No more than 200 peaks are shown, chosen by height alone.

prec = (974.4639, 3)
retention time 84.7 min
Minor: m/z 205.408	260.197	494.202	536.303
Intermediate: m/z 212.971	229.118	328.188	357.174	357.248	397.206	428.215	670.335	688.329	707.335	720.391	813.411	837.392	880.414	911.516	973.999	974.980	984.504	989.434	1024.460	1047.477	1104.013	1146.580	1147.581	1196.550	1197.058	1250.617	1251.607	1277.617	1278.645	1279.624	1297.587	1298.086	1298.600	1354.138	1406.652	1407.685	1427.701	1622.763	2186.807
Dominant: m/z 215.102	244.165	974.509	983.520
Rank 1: DVLSDWLDSMHGSEVTDNSIFSELPK
Confidence in the match: 90%
Modifications: none | Molecular formula: C127H193N31O46S | Theoretical neutral mass: 2920.3437 Da | Error: +9.0 ppm | Bonds covered: 9 of 25 | Protein's organism: Bos taurus | Measured neutral mass: 2920.370 Da | Residues whose order the peaks leave open: D1-V2, S4-D5, W6-M10, G12-V15, T16-I20, F21-E23, P25-K26
Peaks accounted for:
- b2, 215.102
- y2, 244.165
- y23^2+, 1297.587
- y23^2+ M+1, 1298.086
- y11, 1250.617
- y6, 720.391
- y24^2+, 1354.138
- y21^2+ M+1, 1197.058
- y16^2+, 880.414
- b4-H2O, 397.206
- y3, 357.248
- b3, 328.188
- y15, 1622.763
- y21^2+, 1196.550

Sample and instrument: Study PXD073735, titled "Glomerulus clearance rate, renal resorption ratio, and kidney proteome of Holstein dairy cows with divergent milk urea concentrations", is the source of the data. Organism: Bos taurus. Recorded for this sample: strain: German Holstein; material: kidney cortex and medulla; medium: total mixed ration, 15% crude protein. Peptides were produced with trypsin as the protease. Which instrument? Q Exactive HF.